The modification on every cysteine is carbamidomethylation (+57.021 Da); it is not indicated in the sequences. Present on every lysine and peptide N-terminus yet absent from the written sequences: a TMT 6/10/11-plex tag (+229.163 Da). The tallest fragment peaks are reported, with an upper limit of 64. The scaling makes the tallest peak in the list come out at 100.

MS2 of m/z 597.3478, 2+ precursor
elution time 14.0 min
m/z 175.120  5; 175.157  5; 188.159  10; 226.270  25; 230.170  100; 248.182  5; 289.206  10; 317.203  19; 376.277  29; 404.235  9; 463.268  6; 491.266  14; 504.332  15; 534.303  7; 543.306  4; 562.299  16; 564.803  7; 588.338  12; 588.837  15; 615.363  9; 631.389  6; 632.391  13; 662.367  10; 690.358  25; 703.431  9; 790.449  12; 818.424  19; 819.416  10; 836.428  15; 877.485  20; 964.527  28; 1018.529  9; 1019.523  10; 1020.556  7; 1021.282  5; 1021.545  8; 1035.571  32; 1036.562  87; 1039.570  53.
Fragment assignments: 230.170 [whole tag], 376.277 [y_1], 690.358 [b_5], 877.485 [y_6], 317.203 [b_1], 818.424 [b_6], 562.299 [b_4], 588.837 [parent-NH3++], 504.332 [y_2], 491.266 [b_3], 632.391 [y_3], 588.338 [parent-H2O++], 790.449 [y_5], 289.206 [a_1], 662.367 [a_5], 615.363 [y_3-NH3], 703.431 [y_4], 404.235 [b_2], 534.303 [a_4], 463.268 [a_3]
Sequence: SSSAQQK [99%]
Chemical formula: C44[13C]8H90N12[15N]2O17; Error: -0.6 ppm; Bond coverage: 6 of 6; Taxon: Homo sapiens; Neutral mass: 1192.681 Da; Order not shown by the fragments: none

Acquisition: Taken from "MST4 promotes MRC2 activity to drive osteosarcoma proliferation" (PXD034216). Organism: Homo sapiens. Experimental condition: strain: SaOS-2; material: osteosarcoma cells; tmt mix: MST4 overexpression and empty vector control, three replicates each. Protease: trypsin. Note that the data were acquired on Orbitrap Fusion with HCD fragmentation.